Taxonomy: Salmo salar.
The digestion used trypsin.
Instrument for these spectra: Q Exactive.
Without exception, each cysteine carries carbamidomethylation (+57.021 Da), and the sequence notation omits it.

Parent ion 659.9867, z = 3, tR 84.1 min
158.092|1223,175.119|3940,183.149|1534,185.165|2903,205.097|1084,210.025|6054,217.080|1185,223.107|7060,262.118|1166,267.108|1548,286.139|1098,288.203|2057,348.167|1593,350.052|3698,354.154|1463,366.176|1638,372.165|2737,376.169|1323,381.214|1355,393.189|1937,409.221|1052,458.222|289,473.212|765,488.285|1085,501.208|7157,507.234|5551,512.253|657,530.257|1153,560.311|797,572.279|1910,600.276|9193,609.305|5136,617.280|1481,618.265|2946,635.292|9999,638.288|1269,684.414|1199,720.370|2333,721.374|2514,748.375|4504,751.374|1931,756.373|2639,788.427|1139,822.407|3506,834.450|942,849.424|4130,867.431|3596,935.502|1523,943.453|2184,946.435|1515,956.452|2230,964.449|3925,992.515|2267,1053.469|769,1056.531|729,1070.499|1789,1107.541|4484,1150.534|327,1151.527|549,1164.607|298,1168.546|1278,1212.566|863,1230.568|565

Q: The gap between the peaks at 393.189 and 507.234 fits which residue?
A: The gap comes to 114.045. The residue that fits is asparagine (N), residue mass 114.043.

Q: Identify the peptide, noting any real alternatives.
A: AYHEVPLGFDTLQNSMR (confidence 99%)

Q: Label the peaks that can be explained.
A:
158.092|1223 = y1-NH3,175.119|3940 = y1,183.149|1534 = none,185.165|2903 = none,205.097|1084 = int GF,210.025|6054 = none,217.080|1185 = int DT,223.107|7060 = none,262.118|1166 = none,267.108|1548 = int HE,286.139|1098 = none,288.203|2057 = none,348.167|1593 = none,350.052|3698 = none,354.154|1463 = b3-H2O,366.176|1638 = y6-NH3^2+,372.165|2737 = b3,376.169|1323 = none,381.214|1355 = none,393.189|1937 = y3,409.221|1052 = none,458.222|289 = int DTLQ,473.212|765 = a4,488.285|1085 = none,501.208|7157 = b4,507.234|5551 = y4,512.253|657 = none,530.257|1153 = int PLGFD,560.311|797 = none,572.279|1910 = a5,600.276|9193 = b5,609.305|5136 = none,617.280|1481 = y5-H2O,618.265|2946 = y5-NH3,635.292|9999 = y5,638.288|1269 = none,684.414|1199 = none,720.370|2333 = none,721.374|2514 = none,748.375|4504 = y6,751.374|1931 = none,756.373|2639 = none,788.427|1139 = none,822.407|3506 = none,834.450|942 = none,849.424|4130 = y7,867.431|3596 = b8,935.502|1523 = none,943.453|2184 = none,946.435|1515 = y8-H2O,956.452|2230 = none,964.449|3925 = y8,992.515|2267 = none,1053.469|769 = none,1056.531|729 = none,1070.499|1789 = none,1107.541|4484 = none,1150.534|327 = y10-H2O,1151.527|549 = none,1164.607|298 = none,1168.546|1278 = y10,1212.566|863 = b11-H2O,1230.568|565 = b11

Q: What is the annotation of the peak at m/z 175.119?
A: The peak at m/z 175.119 is the ion y1, which here means the last residue (R), charge 1+.

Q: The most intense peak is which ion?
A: The ion observed at m/z 635.292 is y5. It represents the last 5 residues (QNSMR), charge 1+.

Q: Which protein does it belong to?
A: Apolipoprotein B-100 (apoba, A0A1S3SQ44), residues 4091 to 4107.